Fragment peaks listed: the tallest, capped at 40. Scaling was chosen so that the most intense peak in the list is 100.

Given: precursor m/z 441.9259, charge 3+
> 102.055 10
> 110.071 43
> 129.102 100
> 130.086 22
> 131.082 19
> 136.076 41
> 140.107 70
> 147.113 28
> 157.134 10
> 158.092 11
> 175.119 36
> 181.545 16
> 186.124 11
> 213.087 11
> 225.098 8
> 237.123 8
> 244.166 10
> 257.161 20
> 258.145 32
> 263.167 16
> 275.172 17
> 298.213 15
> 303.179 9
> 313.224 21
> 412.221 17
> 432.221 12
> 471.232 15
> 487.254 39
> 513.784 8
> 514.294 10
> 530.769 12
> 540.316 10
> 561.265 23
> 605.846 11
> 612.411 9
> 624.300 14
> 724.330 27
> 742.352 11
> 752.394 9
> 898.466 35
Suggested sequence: IK[Propionyl]KPEGKPDQK
Posterior probability: 0.90
PTMs: propionylation on K2
Elemental formula: C59H102N16O18
Calculated monoisotopic mass: 1322.7558 Da
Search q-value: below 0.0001
Protein match: Matrin-3 (MATR3, P43243)
Location: 477-487
Observed mass: 1322.756 Da
Residues the ladder does not order: P4-K7, P8-D9
Fragment matches: y1-H2O = 129.102 | y4 = 487.254 | y8 = 898.466 | y2-NH3 = 258.145 | y1 = 147.113 | y1-NH3 = 130.086 | y2-H2O = 257.161 | internal-KPEG = 412.221 | y2 = 275.172 | b2 = 298.213 | internal-PEGKPD = 624.300 | y10^2+ = 605.846 | Imm-E = 102.055 | y9^2+ = 513.784

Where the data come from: The study covers Escherichia coli and Homo sapiens. Sample details: strain: A549; material: cells; treatment: 4% formaldehyde fixation; dose: 1 mM labeling reagent; time: 30 min labeling; medium: Ham's F-12K with 10% FBS. Proteins were subjected to digestion with trypsin. Peptides were fragmented with HCD and the spectra were recorded on Orbitrap Eclipse.